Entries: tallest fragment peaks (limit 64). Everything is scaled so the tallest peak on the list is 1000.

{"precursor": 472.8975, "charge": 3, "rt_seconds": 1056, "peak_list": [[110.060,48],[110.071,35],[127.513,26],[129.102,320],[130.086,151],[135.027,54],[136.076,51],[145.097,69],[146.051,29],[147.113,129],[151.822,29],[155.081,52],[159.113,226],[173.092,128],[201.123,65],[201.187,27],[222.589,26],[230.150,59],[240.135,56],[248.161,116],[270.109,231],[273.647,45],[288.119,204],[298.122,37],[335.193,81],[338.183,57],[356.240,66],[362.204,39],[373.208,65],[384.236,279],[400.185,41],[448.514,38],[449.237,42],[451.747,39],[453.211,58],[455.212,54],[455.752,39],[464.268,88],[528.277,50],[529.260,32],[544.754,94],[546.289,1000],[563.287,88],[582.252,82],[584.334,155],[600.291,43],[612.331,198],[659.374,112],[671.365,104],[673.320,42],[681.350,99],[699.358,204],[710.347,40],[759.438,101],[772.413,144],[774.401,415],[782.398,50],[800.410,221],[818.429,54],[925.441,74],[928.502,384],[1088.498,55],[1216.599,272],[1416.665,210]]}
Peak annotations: 338.183 (y2), 453.211 (y3), 582.252 (y4), 710.347 (y5), 925.441 (y7), 1088.498 (y8), 544.754 (y8++), 1216.599 (y9), 673.320 (y10++), 600.291 (y9-NH3++), 173.092 (a2), 136.076 (imm Y)
Peptide call: AEKYSQKEDRY (0.90)
Modifications: none
Chemical formula: C61H93N17O22
Theoretical neutral mass: 1415.6681 Da
Error: +1.8 ppm
Intensity explained: 13%
Backbone bonds with an ion: 8 of 10
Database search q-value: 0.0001
Source protein: Tropomyosin alpha-1 chain (TPM1, P09493)
Position in protein: 211-221
Precursor neutral mass: 1415.671 Da
Residues the ladder does not order: S5-Q6, R10-Y11
Probable co-eluting peptide: ATDIPSSQK/2 at m/z 473.75, with 147.113 (y1), 288.119 (b3), 362.204 (y3), 449.237 (y4), 546.289 (y5), 659.374 (y6), 774.401 (y7)

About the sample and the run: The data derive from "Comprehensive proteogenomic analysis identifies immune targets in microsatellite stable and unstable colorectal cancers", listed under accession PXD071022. Derived from Homo sapiens. Experimental condition: material: primary tumor tissue (sigmoid colon); clinical group: colon adenocarcinoma; extract: HLA class I peptides (W6/32 immunoprecipitation). No protease digestion was performed before the peptides were measured. Note that the instrument was Orbitrap Ascend.